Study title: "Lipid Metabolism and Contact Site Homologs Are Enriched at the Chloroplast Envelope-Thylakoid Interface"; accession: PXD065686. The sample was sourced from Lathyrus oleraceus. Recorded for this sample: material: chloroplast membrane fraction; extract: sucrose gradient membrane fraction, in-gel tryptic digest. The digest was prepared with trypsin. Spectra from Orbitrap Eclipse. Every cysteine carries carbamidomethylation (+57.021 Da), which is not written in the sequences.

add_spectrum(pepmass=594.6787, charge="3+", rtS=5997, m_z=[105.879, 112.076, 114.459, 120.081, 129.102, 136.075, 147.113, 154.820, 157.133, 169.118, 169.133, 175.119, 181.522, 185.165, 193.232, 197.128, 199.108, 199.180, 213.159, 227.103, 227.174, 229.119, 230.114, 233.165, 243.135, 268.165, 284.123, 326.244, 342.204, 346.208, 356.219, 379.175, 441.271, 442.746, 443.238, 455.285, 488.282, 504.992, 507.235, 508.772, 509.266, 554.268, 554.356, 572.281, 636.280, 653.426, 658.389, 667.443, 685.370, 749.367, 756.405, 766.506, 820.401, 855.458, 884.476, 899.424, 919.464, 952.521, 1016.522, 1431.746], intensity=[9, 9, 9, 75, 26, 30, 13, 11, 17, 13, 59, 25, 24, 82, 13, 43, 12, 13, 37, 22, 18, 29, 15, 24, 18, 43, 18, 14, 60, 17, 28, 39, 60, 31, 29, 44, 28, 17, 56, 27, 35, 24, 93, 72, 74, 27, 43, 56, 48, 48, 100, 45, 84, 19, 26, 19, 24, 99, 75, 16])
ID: IVVELIVPVAIEQGM[Oxidation]R
Match confidence: 99%
Other possibilities: n/a
Modified residues: oxidation on M15
Calculated monoisotopic mass: 1781.0121 Da
Matched intensity: 60%
Backbone bonds with an ion: 12 of 15
Measured neutral mass: 1781.014 Da
Order taken from the database: I1-V2, V3-E4, G14-M15
Assigned peaks: 175.119: y1, 379.175: y3, 507.235: y4, 636.280: y5, 749.367: y6, 820.401: y7, 919.464: y8, 1016.522: y9, 508.772: y9++, 213.159: b2, 441.271: b4, 554.356: b5, 667.443: b6, 766.506: b7, 443.238: y4-CH4SO, 572.281: y5-CH4SO, 756.405: y7-CH4SO, 952.521: y9-CH4SO, 185.165: a2, 268.165: internal PVA, 326.244: internal LIV, 342.204: internal VEL, 356.219: internal ELI, 455.285: internal VELI